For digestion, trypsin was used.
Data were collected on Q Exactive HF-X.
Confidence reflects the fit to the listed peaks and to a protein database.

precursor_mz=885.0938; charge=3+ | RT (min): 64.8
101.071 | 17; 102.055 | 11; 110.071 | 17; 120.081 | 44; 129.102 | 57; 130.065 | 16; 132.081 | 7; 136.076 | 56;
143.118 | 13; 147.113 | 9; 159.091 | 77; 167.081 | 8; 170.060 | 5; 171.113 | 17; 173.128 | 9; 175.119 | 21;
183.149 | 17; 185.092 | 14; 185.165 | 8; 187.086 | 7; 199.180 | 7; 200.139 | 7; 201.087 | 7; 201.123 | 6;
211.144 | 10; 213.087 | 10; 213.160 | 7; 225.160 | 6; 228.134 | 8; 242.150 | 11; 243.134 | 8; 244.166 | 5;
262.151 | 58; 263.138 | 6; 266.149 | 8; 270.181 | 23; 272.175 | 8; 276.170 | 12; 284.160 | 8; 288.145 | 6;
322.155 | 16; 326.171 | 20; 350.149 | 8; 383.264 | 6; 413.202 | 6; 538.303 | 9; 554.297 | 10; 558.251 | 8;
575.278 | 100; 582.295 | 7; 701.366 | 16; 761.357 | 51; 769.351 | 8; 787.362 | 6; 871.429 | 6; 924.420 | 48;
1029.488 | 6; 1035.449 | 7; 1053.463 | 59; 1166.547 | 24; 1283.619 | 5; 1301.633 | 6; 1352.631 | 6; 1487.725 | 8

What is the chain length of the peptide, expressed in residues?
21 residues.

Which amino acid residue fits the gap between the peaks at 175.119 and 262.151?
The gap comes to 87.032. The residue that fits is serine (S), residue mass 87.032.

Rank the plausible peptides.
FKYVYPLDSSTWIEYWPTDSR (0.99)

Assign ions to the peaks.
y5 = 575.278 | immonium W = 159.091 | y8 = 1053.463 | y2 = 262.151 | immonium Y = 136.076 | y6 = 761.357 | y7 = 924.420 | immonium F = 120.081 | y9 = 1166.547 | y1 = 175.119 | int. PLD = 326.171 | int. PL-CO = 183.149 | b5 = 701.366 | int. YW-CO = 322.155 | b2 = 276.170 | immonium E = 102.055 | int. PL = 211.144 | int. KYVY = 554.297 | b4 = 538.303 | int. YW = 350.149 | int. IE = 243.134 | y5-NH3 = 558.251 | b12 = 1487.725 | y8-H2O = 1035.449 | b11 = 1301.633 | int. PLDS = 413.202 | int. YV = 263.138 | y10 = 1352.631 | y5(2+) = 288.145 | b11-H2O = 1283.619

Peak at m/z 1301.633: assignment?
The peak at m/z 1301.633 comes from b11, that is, the first 11 residues (FKYVYPLDSST), charge 1+.